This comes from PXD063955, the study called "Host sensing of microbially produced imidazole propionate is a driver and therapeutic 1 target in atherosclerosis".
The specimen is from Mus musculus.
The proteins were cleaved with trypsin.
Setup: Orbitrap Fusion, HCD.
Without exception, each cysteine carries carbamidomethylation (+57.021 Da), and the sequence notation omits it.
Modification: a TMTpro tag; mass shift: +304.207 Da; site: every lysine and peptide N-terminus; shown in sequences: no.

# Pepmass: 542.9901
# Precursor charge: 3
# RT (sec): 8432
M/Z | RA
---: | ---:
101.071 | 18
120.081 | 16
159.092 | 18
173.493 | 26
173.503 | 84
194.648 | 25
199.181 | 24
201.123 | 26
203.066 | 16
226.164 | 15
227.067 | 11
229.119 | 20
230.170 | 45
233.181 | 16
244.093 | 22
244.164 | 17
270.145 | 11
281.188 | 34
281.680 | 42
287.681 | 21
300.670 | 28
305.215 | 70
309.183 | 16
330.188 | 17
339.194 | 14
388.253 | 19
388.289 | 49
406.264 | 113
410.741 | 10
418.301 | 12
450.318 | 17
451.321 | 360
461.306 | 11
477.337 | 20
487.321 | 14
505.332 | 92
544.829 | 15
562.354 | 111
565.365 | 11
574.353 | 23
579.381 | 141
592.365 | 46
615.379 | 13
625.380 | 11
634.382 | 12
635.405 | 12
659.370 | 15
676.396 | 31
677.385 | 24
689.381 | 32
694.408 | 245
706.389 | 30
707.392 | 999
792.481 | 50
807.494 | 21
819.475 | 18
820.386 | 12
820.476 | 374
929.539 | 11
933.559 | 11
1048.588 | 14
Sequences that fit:
  TVSDLIDQK (secure, 99%)
PTMs: only the fixed ones | Formula: C59[13C]14H125N13[15N]4O23 | Calculated monoisotopic mass: 1625.9485 Da | Intensity explained: 81% | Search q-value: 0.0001 | Source protein: Eukaryotic translation initiation factor 3 subunit L (Eif3l, Q8QZY1) | Species: Mus musculus | Neutral mass: 1625.948 Da | Order taken from the database: none
Fragment assignments: 101.071 = Imm-Q | 201.123 = int. DL-CO | 203.066 = int. SD | 226.164 = y1^2 | 229.119 = int. DL | 244.093 = int. DQ | 281.680 = y2-NH3^2 | 305.215 = tag ion | 339.194 = y3-NH3^2 | 406.264 = b1 | 451.321 = y1 | 477.337 = a2 | 487.321 = b2-H2O | 505.332 = b2 | 562.354 = y2-NH3 | 574.353 = b3-H2O | 579.381 = y2 | 592.365 = b3 | 676.396 = y3-H2O | 677.385 = y3-NH3 | 689.381 = b4-H2O | 694.408 = y3 | 707.392 = b4 | 792.481 = a5 | 807.494 = y4 | 820.476 = b5 | 933.559 = b6 | 1048.588 = b7